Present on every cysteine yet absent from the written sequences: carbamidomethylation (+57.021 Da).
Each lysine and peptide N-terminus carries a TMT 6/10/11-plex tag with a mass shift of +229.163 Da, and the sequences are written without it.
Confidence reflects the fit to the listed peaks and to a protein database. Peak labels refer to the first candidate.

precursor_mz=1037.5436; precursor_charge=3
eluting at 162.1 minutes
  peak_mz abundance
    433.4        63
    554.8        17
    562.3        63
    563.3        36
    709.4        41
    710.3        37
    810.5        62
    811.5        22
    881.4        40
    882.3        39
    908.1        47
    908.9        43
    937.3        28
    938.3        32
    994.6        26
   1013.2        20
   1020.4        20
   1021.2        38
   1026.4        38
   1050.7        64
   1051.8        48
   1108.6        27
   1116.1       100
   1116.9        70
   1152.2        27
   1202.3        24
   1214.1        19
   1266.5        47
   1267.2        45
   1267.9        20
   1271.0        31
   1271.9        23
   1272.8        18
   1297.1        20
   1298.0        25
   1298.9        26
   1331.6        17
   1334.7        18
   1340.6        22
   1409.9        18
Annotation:
ion	m/z
y2	433.4
y3	562.3
y4	709.4
y5	810.5
y5 isotope	811.5
y6	881.4
b15 2+	908.1
y7	994.6
b8	1050.7
b8 isotope	1051.8
y8	1108.6
b19 2+	1116.1
y22 2+	1298.0
y11	1409.9
Proposed peptides:
1. VTSGSYLIGYMDGQLSTNLATFEGK	0.99
Molecular formula: C133[13C]8H222N30[15N]2O44S | Matched intensity: 46% | Bond coverage: 11 of 24 | Protein's organism: Paratrimastix pyriformis

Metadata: This one is from Paratrimastix pyriformis. The sample: material: cells; tmt channels: differential centrifugation subcellular fractions (LOPIT). Protein digestion was performed with trypsin. Tandem mass spectra were obtained on Orbitrap Fusion by means of CID fragmentation. Fragment m/z values are accurate only to about 0.5.